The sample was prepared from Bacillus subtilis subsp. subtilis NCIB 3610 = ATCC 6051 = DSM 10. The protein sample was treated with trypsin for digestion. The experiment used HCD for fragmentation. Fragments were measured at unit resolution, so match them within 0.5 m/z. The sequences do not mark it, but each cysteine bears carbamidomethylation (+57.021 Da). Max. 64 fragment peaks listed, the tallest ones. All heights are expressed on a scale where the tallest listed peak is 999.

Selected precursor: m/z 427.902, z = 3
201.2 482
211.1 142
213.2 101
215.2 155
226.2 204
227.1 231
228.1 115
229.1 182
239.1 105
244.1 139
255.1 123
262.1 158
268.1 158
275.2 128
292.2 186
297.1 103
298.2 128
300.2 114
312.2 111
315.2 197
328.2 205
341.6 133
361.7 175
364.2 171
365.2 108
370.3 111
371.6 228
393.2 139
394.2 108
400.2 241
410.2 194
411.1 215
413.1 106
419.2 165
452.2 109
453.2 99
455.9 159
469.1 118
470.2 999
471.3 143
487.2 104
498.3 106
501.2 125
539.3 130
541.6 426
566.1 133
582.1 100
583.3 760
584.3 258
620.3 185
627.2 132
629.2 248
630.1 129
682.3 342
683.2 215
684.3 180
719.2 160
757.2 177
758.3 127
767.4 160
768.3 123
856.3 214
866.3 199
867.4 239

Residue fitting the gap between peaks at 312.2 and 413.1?
The distance between the peaks is 100.9, which fits the residue mass of threonine (T), 101.0.

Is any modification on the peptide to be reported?
No, nothing to report.

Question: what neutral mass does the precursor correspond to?
The m/z less the proton mass (1.00728), all multiplied by 3, is 1280.684 Da.

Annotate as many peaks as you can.
312.2 y2, 413.1 y3, 455.9 y8(2+), 469.1 b5-H2O, 470.2 y4, 471.3 y4 isotope, 487.2 b5, 583.3 y5, 682.3 y6

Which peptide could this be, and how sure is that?
1. NGTVDIVIGTHR (prob. 99%)

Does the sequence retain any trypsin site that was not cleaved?
Missed cleavages: none.

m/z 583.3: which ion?
The m/z 583.3 peak is y5, meaning the last 5 residues (IGTHR), charge 1+.